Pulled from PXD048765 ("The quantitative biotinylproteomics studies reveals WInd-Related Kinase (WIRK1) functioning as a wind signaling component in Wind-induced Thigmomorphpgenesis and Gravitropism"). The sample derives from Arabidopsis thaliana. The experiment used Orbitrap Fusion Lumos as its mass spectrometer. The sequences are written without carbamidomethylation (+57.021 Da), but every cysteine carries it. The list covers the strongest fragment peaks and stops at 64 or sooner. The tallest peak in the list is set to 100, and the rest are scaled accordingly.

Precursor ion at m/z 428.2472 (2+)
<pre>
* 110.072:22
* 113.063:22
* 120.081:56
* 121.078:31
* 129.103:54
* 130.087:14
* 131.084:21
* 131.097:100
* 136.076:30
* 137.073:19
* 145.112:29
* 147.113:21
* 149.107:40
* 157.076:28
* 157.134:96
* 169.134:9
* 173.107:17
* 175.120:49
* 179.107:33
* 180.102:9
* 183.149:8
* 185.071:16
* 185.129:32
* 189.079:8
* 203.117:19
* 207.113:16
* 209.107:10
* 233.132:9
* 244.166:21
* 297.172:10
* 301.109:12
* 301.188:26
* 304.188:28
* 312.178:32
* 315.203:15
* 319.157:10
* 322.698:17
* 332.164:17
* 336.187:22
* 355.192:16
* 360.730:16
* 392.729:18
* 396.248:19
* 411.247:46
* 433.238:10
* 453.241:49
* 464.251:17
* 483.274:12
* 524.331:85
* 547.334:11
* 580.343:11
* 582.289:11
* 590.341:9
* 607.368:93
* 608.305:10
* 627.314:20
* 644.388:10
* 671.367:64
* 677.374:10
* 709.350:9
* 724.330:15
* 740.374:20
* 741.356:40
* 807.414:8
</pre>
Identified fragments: 175.120 y1; 312.178 y2; 411.247 y3; 524.331 y4; 671.367 y5; 336.187 y5^2; 392.729 y6^2; 185.129 b2; 332.164 b3; 607.368 y5-CH4SO; 304.188 y5-CH4SO^2; 360.730 y6-CH4SO^2; 157.134 a2; 396.248 precursor-CH4SO^2; 110.072 immonium H
What it could be:
  ALM[+15.9949]LVHR (confident)
Modified residues: oxidation on M3
Theoretical neutral mass: 854.4796 Da
Precursor neutral mass: 854.480 Da